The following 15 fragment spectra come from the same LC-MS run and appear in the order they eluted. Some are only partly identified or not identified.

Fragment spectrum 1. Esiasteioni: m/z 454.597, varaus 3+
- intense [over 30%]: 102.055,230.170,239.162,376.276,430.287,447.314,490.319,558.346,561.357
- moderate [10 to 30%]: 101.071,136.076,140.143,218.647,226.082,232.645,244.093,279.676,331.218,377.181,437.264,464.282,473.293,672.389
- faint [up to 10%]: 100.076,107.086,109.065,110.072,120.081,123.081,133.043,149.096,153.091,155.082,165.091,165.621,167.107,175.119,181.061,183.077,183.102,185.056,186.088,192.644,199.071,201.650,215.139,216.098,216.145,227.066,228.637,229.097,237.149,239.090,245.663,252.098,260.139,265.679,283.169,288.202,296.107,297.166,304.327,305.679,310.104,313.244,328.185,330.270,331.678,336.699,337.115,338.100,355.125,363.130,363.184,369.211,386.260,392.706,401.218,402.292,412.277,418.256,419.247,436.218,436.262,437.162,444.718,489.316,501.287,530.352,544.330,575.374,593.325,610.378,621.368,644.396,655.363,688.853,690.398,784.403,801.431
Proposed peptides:
* [TMT6plex]-TVQNEANK[TMT6plex] (confidence 99%)
Theoretical neutral mass: 1360.7716 Da
Intensity explained: 56%
Annotated peaks:
imm(Q) 101.071
imm(E) 102.055
AN internal 186.088
NE-CO internal 216.098
NE-H2O internal 226.082
cleaved tag 230.170
y2-NH3++ 237.149
NE internal 244.093
y2++ 245.663
b1 331.218
y4-H2O++ 336.699
y1 376.276
a2 402.292
b2-H2O 412.277
b2 430.287
y2-NH3 473.293
y2 490.319
a3 530.352
y3-NH3 544.330
b3 558.346
y3 561.357
a4 644.396
b4-NH3 655.363
b4 672.389
y4 690.398
b5-NH3 784.403
b5 801.431

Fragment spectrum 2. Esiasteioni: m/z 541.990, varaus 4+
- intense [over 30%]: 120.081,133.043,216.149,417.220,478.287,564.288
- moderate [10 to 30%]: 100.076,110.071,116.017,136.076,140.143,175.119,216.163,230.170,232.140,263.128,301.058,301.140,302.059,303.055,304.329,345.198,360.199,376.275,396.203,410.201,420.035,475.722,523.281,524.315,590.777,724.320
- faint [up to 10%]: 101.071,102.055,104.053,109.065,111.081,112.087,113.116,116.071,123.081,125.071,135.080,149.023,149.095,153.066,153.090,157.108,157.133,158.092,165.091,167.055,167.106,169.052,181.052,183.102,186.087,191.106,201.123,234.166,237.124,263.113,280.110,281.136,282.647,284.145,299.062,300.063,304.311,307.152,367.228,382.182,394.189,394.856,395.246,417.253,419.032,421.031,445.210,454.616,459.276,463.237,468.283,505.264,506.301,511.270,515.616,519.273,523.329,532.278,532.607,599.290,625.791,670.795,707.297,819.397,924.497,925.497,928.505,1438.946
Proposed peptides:
* [TMT6plex]-HEEGHMLN[Deamidated]C[Carbamidomethyl]TC[Carbamidomethyl]FGQGR as its M+2 isotope (confidence 85%)
Theoretical neutral mass: 2161.9295 Da
Intensity explained: 42%
Annotated peaks:
imm(Q) 101.071
imm(E) 102.055
imm(M) 104.053
imm(H) 110.071
imm(R-NH3) 112.087
imm(F) 120.081
imm(C(cam)) 133.043
y1-H2O 157.108
y1-NH3 158.092
y1 175.119
cleaved tag 230.170
y2 232.140
y5++ 282.647
y3 360.199
b1 367.228
b5++ 410.201
y4 417.220
b6++ 475.722
y5 564.288
y6-NH3 707.297
y6 724.320
b5 819.397

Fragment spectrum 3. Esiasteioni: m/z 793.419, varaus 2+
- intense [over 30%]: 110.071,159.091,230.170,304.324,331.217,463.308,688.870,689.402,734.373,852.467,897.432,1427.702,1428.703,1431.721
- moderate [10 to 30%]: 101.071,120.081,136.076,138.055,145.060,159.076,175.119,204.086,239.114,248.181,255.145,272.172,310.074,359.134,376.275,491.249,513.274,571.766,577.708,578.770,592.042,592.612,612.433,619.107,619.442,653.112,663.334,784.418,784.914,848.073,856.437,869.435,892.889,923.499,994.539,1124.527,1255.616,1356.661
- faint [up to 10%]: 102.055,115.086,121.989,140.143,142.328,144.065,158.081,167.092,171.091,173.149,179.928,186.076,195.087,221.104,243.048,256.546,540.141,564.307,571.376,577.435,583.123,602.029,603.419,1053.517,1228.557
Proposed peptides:
* [TMT6plex]-TC[Carbamidomethyl]TAAYPESK[TMT6plex] (confidence 99%)
Theoretical neutral mass: 1584.8223 Da
Intensity explained: 42%
Annotated peaks:
imm(E) 102.055
imm(Y) 136.076
cleaved tag 230.170
b1 331.217
y1 376.275
y2 463.308
b2 491.249
a3 564.307
b4 663.334
y4 689.402
b5 734.373
precursor-H2O++ 784.418
precursor-H2O++ M+1 784.914
y5 852.467
a6 869.435
b6 897.432
y6 923.499
y7 994.539
y9 1255.616

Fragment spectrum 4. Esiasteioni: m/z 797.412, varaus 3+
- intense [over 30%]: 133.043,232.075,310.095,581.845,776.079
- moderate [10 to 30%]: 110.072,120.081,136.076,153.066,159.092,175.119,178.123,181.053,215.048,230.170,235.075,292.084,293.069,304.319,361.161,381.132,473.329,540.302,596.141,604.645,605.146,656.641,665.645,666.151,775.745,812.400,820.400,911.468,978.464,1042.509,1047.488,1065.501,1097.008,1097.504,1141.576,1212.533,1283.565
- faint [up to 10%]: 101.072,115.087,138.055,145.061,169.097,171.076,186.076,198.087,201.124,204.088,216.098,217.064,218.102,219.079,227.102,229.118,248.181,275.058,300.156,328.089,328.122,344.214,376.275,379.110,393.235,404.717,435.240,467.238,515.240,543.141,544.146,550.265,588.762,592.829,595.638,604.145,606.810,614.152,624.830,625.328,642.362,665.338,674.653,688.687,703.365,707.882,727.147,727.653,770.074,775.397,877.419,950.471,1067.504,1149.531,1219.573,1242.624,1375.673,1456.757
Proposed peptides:
* [TMT6plex]-M[Oxidation]RPSTDTITVMVENSHGLR as its M+1 isotope (confidence 85%)
Theoretical neutral mass: 2388.2093 Da
Intensity explained: 16%
Annotated peaks:
imm(H) 110.072
y1 175.119
cleaved tag 230.170
b6++ 467.238
b9++ 624.830
b9++ M+1 625.328
precursor-CH4SO+++ 775.745
precursor-CH4SO+++ M+1 776.079
y7 812.400
y8 911.468
y9 1042.509
y10 1141.576
y11 1242.624
y13 1456.757

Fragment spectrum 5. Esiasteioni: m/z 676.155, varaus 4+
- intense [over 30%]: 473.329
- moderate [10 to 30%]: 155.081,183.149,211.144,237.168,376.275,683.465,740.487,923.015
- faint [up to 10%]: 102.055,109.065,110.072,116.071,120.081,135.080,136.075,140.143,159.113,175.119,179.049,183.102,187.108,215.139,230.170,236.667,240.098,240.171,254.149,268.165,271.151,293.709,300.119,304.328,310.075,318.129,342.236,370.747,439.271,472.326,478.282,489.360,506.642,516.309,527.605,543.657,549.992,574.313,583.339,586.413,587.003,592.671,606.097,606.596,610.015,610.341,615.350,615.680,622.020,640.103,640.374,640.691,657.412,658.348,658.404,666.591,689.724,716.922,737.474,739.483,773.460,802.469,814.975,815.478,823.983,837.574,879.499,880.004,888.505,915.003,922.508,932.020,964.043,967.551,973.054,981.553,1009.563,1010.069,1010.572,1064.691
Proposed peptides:
* [TMT6plex]-K[TMT6plex]LHINHNNLTESVGPLPK[TMT6plex] as its M+3 isotope (confidence 70%)
* [TMT6plex]-K[TMT6plex]LHINHNN[Deamidated]LTESVGPLPK[TMT6plex] as its M+2 isotope (confidence 15%)
The extra dalton could be deamidation or an isotope peak.
Annotated peaks for the leading candidate:
imm(E) 102.055
imm(H) 110.072
GP internal 155.081
SV-CO internal 159.113
PL-CO internal 183.149
SV internal 187.108
PL internal 211.144
LT internal 215.139
cleaved tag 230.170
y2++ 237.168
VGP internal 254.149
GPL internal 268.165
y3++ 293.709
TES-H2O internal 300.119
TES internal 318.129
y4++ 342.236
y5++ 370.747
y1 376.275
b7+++ 439.271
y2 473.329
y3 586.413
b7++ 658.404
y4 683.465
y5 740.487
b3 837.574
y15-H2O++ 922.508
y15-NH3++ 923.015
b5 1064.691

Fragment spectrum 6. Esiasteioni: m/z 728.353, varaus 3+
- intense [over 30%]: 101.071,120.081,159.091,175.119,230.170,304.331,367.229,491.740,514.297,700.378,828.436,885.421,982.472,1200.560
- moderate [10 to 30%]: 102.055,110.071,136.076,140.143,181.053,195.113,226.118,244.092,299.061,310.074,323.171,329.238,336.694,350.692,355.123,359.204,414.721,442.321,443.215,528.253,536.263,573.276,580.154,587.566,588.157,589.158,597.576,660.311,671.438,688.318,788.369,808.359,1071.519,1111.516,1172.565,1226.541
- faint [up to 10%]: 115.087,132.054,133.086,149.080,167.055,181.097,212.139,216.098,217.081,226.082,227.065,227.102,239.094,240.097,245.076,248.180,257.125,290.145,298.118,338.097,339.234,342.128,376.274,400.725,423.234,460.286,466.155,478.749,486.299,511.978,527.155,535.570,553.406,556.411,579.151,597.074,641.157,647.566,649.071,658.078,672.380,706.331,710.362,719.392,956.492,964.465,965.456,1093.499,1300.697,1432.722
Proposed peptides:
* [TMT6plex]-HFWQQDEPPQSPWDR as its M+1 isotope (confidence 99%)
Theoretical neutral mass: 2181.0231 Da
Intensity explained: 67%
Annotated peaks:
imm(Q) 101.071
imm(E) 102.055
imm(H) 110.071
imm(F) 120.081
imm(W) 159.091
y1 175.119
PP internal 195.113
QS internal 216.098
DE-CO internal 217.081
PQ internal 226.118
DE-H2O internal 227.065
EP internal 227.102
cleaved tag 230.170
QD internal 244.092
DE internal 245.076
QQ internal 257.125
y2 290.145
PPQ internal 323.171
a1 339.234
DEP internal 342.128
b3++ 350.692
b1 367.229
b4++ 414.721
y7++ 443.215
b5++ 478.749
a2 486.299
y8++ 491.740
b2 514.297
b6++ 536.263
y4 573.276
y5 660.311
a3 672.380
b3 700.378
y6 788.369
b4 828.436
y7 885.421
b5 956.492
y8-H2O 964.465
y8 982.472
b6 1071.519
y9-H2O 1093.499
y9 1111.516
a7 1172.565
b7 1200.560
y10 1226.541

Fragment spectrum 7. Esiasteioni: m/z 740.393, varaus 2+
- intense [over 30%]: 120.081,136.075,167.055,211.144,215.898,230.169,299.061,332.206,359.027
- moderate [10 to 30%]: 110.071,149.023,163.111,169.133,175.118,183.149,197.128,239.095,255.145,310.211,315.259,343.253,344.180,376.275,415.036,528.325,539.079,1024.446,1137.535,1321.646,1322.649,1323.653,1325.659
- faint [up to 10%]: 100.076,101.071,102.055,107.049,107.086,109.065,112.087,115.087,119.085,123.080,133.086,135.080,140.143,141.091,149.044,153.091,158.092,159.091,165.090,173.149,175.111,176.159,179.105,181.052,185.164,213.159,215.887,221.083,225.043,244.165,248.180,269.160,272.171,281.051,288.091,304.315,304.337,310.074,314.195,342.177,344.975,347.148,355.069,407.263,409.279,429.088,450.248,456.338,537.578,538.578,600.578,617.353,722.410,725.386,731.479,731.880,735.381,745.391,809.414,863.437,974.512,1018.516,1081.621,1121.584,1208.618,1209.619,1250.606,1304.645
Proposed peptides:
* [TMT6plex]-LIC[Carbamidomethyl]Q[Deamidated]ATGFSPR (confidence 75%)
Annotated peaks:
imm(R-NH3) 112.087
imm(F) 120.081
y1-NH3 158.092
y1 175.118
cleaved tag 230.169
y2-NH3 255.145
y2 272.171
a1 315.259
y3-NH3 342.177
b1 343.253
b2 456.338
precursor-NH3++ 731.880
y7 735.381
b7 974.512
y9 1024.446
b8 1121.584
y10 1137.535
b9 1208.618
b9 M+1 1209.619

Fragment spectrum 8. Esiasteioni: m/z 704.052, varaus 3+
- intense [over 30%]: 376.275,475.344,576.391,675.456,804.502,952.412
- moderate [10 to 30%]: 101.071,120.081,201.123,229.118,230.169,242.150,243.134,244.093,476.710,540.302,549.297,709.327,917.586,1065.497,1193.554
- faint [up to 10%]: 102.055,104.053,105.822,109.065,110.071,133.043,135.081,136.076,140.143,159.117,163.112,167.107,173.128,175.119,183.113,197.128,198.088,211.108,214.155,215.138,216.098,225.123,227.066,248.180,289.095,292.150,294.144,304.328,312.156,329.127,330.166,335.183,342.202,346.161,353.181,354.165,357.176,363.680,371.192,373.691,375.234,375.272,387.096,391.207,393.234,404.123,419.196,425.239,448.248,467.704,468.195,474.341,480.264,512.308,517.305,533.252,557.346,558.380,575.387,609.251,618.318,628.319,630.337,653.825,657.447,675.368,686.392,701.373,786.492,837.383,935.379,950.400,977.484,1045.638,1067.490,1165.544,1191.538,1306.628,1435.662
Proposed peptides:
* [TMT6plex]-N[Deamidated]TTC[Carbamidomethyl]QDLQIEVTVK[TMT6plex] as its M+2 isotope (confidence 85%)
Theoretical neutral mass: 2107.1237 Da
Intensity explained: 45%
Annotated peaks:
imm(Q) 101.071
imm(E) 102.055
imm(C(cam)) 133.043
cleaved tag 230.169
EVT-H2O internal 312.156
EVT internal 330.166
IEV internal 342.202
QIE-H2O internal 353.181
QDL internal 357.176
QIE internal 371.192
y1 376.275
C[Carbamidomethyl]QD internal 404.123
y2 475.344
y3-H2O 558.380
y3 576.391
y4-H2O 657.447
y4 675.456
y5-H2O 786.492
y5 804.502
y6 917.586
b6 950.400
y7 1045.638
b8 1191.538

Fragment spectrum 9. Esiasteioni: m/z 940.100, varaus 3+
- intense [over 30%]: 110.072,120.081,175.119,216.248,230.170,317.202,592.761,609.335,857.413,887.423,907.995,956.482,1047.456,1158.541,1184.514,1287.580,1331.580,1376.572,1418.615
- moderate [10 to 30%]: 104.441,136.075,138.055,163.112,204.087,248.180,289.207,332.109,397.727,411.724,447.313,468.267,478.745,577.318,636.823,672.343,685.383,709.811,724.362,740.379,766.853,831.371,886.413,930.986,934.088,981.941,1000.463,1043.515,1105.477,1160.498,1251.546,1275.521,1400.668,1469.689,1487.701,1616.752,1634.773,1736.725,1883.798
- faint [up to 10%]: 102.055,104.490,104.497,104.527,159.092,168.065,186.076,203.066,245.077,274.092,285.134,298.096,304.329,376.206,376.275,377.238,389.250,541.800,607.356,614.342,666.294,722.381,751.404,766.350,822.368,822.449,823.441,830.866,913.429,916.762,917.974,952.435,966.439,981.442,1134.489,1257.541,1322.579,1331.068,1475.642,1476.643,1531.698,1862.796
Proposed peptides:
* [TMT6plex]-SPYYNVSDEISFHC[Carbamidomethyl]YDGYTLR as its M+3 isotope (confidence 55%)
* [TMT6plex]-SPYYN[Deamidated]VSDEISFHC[Carbamidomethyl]YDGYTLR as its M+2 isotope (confidence 45%)
The extra dalton could be deamidation or an isotope peak.
Annotated peaks for the leading candidate:
imm(E) 102.055
imm(H) 110.072
imm(F) 120.081
imm(Y) 136.075
y1 175.119
cleaved tag 230.170
a1 289.207
b1 317.202
SDE internal 332.109
y3 389.250
b3 577.318
y9++ 592.761
y5 609.335
y10++ 666.294
y11++ 709.811
y6 724.362
b4 740.379
y12++ 766.350
y12++ M+1 766.853
y13-NH3++ 822.368
y7 887.423
y16++ 981.442
y16++ M+1 981.941
y8 1047.456
y9 1184.514
y10 1331.580
y11 1418.615
y12 1531.698
y15 1862.796

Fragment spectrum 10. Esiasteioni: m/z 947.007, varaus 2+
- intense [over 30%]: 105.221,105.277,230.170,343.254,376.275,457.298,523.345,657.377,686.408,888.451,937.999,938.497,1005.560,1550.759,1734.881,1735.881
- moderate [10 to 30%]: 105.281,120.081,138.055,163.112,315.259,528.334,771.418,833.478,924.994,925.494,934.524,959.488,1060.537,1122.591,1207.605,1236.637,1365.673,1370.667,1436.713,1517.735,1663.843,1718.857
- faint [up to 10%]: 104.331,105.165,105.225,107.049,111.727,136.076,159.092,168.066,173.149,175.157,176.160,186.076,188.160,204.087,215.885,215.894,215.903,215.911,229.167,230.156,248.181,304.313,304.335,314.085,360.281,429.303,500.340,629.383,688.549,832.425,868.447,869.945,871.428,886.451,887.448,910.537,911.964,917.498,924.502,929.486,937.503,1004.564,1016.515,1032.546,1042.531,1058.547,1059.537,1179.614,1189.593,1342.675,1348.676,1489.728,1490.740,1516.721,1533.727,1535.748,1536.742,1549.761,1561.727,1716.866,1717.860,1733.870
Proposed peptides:
* [TMT6plex]-LNAENN[Deamidated]ATFYFK[TMT6plex] as its M+2 isotope (confidence 90%)
Theoretical neutral mass: 1889.9929 Da
Intensity explained: 41%
Annotated peaks:
imm(F) 120.081
imm(Y) 136.076
cleaved tag 230.170
a1 315.259
b1 343.254
y1 376.275
a2 429.303
b2 457.298
a3 500.340
y2 523.345
b3 528.334
a4 629.383
b4 657.377
y3 686.408
b5 771.418
y4 833.478
b6 886.451
b6 M+1 887.448
b6 M+2 888.451
y5-NH3 917.498
y5 934.524
y6 1005.560

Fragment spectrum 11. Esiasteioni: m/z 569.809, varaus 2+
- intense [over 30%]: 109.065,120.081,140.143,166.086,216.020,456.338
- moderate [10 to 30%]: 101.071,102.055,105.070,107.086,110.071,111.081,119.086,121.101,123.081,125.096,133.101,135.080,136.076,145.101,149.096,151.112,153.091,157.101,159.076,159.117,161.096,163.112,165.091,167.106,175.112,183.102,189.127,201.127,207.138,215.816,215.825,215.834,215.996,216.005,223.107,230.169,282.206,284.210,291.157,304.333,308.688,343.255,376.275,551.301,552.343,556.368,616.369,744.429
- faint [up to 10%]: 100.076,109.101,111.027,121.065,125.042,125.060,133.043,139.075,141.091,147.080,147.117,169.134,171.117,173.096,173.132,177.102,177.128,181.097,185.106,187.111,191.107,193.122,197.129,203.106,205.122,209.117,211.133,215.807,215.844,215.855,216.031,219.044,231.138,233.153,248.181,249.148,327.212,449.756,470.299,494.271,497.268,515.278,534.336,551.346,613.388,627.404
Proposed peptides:
* [TMT6plex]-LIC[Carbamidomethyl]QATGF (confidence 65%)
Annotated peaks:
imm(Q) 101.071
imm(F) 120.081
imm(C(cam)) 133.043
y1 166.086
y2 223.107
cleaved tag 230.169
b1 343.255
b2 456.338
b3 616.369
b4 744.429

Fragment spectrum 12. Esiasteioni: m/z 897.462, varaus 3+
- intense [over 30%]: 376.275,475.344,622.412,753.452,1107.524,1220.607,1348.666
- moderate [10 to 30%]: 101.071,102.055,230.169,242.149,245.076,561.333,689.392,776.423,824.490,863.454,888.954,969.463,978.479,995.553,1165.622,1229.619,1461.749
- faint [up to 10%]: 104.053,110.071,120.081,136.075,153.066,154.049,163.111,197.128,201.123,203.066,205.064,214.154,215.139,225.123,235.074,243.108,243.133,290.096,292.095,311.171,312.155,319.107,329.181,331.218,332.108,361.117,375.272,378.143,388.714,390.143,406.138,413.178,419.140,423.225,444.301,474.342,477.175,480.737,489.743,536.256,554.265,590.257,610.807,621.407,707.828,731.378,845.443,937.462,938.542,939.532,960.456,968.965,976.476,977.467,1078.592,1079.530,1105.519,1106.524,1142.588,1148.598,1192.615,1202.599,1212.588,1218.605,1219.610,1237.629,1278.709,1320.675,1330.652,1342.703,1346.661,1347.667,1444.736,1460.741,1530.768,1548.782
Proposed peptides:
* [TMT6plex]-TLN[Deamidated]QSSDELQLSM[Oxidation]GNAMFVK[TMT6plex] as its M+2 isotope (confidence 70%)
* [TMT6plex]-TLNQ[Deamidated]SSDELQLSM[Oxidation]GNAMFVK[TMT6plex] as its M+2 isotope (confidence 15%)
Annotated peaks for the leading candidate:
imm(Q) 101.071
imm(E) 102.055
imm(M) 104.053
imm(F) 120.081
cleaved tag 230.169
GNA internal 243.108
SSD internal 290.096
SM[Oxidation]G internal 292.095
QLS-H2O internal 311.171
M[Oxidation]GN internal 319.107
QLS internal 329.181
b1 331.218
SDE internal 332.108
y1 376.275
M[Oxidation]GNA internal 390.143
SM[Oxidation]GN internal 406.138
SSDE internal 419.140
b2 444.301
y2 475.344
y3 622.412
y4 753.452
y5 824.490
b7 976.476
y7 995.553
y8-CH4SO 1078.592
b8 1105.519
b8 M+1 1106.524
b8 M+2 1107.524
y8 1142.588
y9-CH4SO 1165.622
y9-NH3 1212.588
b9 1218.605
b9 M+1 1219.610
b9 M+2 1220.607
y9 1229.619
y10-CH4SO 1278.709
y10 1342.703
b10 1346.661
b10 M+1 1347.667
b10 M+2 1348.666

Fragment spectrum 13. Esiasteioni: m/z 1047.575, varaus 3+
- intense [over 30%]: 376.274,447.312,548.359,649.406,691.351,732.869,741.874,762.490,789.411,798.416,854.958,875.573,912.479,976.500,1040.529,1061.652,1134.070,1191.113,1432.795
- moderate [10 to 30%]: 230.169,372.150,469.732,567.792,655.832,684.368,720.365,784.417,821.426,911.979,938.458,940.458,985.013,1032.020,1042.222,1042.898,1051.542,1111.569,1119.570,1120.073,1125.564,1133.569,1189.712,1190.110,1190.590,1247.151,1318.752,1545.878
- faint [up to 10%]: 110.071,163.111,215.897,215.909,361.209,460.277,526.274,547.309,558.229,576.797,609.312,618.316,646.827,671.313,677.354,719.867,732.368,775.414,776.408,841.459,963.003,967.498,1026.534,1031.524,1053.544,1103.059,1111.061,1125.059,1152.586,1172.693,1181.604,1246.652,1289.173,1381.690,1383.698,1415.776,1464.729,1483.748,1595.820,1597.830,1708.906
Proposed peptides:
* [TMT6plex]-MVSHHN[Deamidated]LTTGATLINEQWLLTTAK[TMT6plex] as its M+2 isotope (confidence 65%)
* [TMT6plex]-MVSHHNLTTGATLINEQWLLTTAK[TMT6plex] as its M+3 isotope (confidence 20%)
The extra dalton could be deamidation or an isotope peak.
Annotated peaks for the leading candidate:
imm(H) 110.071
cleaved tag 230.169
b1 361.209
NEQ internal 372.150
y1 376.274
y2 447.312
b2 460.277
b3 547.309
y3 548.359
NEQW internal 558.229
y4 649.406
b4 684.368
y5 762.490
b5 821.426
y6 875.573
b7-H2O 1031.524
y7 1061.652
y8-NH3 1172.693
y8 1189.712
y9 1318.752
y10-NH3 1415.776
y10 1432.795
y11 1545.878

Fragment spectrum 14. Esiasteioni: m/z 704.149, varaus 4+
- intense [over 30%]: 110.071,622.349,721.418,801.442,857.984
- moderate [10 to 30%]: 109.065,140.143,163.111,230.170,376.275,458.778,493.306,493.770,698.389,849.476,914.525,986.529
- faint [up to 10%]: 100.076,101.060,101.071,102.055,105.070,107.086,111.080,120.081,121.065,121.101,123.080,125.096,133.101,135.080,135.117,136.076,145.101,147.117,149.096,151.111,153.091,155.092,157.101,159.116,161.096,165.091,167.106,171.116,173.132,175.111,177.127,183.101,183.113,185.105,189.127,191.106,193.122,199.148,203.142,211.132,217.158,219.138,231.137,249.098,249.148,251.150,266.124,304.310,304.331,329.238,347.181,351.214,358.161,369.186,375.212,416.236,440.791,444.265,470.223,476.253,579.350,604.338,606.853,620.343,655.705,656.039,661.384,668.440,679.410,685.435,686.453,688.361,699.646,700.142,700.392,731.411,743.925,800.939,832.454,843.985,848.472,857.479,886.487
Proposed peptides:
* [TMT6plex]-VDK[TMT6plex]DLQSLEDILHQVEN[Deamidated]K[TMT6plex] as its M+2 isotope (confidence 85%)
Theoretical neutral mass: 2810.5634 Da
Intensity explained: 41%
Annotated peaks:
imm(Q) 101.071
imm(E) 102.055
imm(H) 110.071
cleaved tag 230.170
b1 329.238
LED internal 358.161
y1 376.275
b2 444.265
b4++ 458.778
b6++ 579.350
y3 620.343
b13+++ 655.705
b13+++ M+1 656.039
b8++ 679.410
b14+++ 698.389
b15+++ 731.411
b9++ 743.925
b10++ 801.442
b11-NH3++ 849.476
b11++ 857.984
b12++ 914.525

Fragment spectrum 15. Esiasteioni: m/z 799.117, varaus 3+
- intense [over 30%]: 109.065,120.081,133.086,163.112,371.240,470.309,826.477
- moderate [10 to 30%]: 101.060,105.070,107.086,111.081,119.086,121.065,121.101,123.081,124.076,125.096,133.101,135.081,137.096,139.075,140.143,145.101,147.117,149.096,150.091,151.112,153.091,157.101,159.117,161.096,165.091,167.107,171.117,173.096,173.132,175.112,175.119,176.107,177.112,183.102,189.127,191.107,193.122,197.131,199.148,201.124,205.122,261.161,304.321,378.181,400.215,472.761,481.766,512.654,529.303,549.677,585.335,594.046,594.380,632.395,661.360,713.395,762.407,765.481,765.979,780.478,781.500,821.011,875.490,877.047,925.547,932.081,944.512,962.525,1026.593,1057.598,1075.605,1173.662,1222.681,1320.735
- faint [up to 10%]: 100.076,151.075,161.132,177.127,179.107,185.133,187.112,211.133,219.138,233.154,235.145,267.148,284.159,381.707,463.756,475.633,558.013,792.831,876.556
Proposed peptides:
* [TMT6plex]-VSN[Deamidated]QTLSLFFTVLQDVPVR as its M+2 isotope (confidence 65%)
* [TMT6plex]-VSNQ[Deamidated]TLSLFFTVLQDVPVR as its M+2 isotope (confidence 10%)
* [TMT6plex]-VSNQTLSLFFTVLQDVPVR as its M+3 isotope (confidence 10%)
The extra dalton could be deamidation or an isotope peak.
Annotated peaks for the leading candidate:
imm(F) 120.081
y1 175.119
y3 371.240
y4 470.309
y5 585.335
y6 713.395
y7 826.477
y8 925.547
y9 1026.593
y10 1173.662
y11 1320.735

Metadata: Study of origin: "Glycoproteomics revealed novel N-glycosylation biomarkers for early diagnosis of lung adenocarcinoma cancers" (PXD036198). Sample: Homo sapiens. Conditions of this sample: material: blood plasma; extract: HILIC-enriched N-glycopeptides, deglycosylated with PNGase F; mixed groups: stage I lung adenocarcinoma and healthy controls. Proteins were subjected to digestion with trypsin. MS2 spectra: HCD, acquired on Q Exactive HF.